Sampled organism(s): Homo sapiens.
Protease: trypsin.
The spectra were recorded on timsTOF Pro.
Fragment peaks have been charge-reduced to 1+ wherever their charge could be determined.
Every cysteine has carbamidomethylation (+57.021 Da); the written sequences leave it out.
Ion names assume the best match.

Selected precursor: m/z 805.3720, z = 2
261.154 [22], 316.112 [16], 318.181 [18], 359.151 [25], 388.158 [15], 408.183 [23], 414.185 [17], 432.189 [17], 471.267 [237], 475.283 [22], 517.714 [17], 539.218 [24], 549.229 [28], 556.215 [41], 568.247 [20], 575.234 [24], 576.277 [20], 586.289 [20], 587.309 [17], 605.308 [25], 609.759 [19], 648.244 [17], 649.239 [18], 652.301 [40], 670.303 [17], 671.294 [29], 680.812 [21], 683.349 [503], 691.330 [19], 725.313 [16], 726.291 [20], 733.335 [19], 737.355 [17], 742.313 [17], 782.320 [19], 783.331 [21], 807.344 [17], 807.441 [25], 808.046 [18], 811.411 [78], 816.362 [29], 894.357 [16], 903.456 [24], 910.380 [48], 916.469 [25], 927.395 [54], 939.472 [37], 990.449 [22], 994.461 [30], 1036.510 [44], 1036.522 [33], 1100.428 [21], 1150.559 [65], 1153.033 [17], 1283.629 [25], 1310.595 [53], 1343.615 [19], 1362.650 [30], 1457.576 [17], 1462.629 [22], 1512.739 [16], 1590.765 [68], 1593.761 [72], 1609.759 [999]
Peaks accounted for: y5 = 471.267, y6 +D = 586.289, y7 +P = 683.349, y8 +Q = 811.411, y9 +Q = 939.472, y10 +P = 1036.522, y12 +GG = 1150.559, y13 +C = 1310.595, b7 = 671.294, b9 +QQ = 927.395, b6-18 = 556.215, b8-17 = 782.320, b9-17 = 910.380
Suggested sequence: ELGCGGPQQPDPAAGR
Confidence: almost certain, 99%
Modified residues: only the fixed ones
Elemental formula: C65H104N22O24S
Theoretical neutral mass: 1608.7315 Da
Explained intensity: 36%
Backbone bonds with an ion: 8 of 15
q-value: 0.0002
Taxon: Homo sapiens